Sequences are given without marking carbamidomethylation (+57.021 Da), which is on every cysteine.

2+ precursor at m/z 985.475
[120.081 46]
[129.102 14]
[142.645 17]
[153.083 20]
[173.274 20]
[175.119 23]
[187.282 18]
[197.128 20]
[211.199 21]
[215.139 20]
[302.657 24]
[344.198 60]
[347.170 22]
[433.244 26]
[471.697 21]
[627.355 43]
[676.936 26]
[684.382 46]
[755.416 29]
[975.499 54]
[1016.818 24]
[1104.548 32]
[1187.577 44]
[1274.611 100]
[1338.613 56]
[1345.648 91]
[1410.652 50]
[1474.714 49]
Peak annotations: 175.119 = y1 +R; 627.355 = y5; 684.382 = y6 +G; 755.416 = y7 +A; 975.499 = y9 +GY; 1104.548 = y10 +E; 1338.613 = y12 +SM[Oxidation]; 215.139 = b2 +IT; 433.244 = b4 +FA; 1187.577 = y11-CH4SO; 1274.611 = y12-CH4SO; 1345.648 = y13-CH4SO; 197.128 = b2-H2O; 344.198 = b3-H2O; 347.170 = internal FAQ; 120.081 = imm F
Proposed peptide: ITFAQASM[Oxidation]EGYAGHTLTR
Confidence: 0.99
PTMs: oxidation on M8
Monoisotopic mass: 1968.9364 Da
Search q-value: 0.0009
Termini: one end was not made by the enzyme
Residues whose order the peaks leave open: I1-T2, F3-A4, Q5-A6, S7-M8, G10-Y11, H14-T17

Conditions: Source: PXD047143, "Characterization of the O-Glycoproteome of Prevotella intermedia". The sample analysed here came from Prevotella intermedia ATCC 25611 = DSM 20706. Sample conditions: strain: ATCC 25611. Digestion: trypsin. Instrument of acquisition: Orbitrap Fusion Lumos.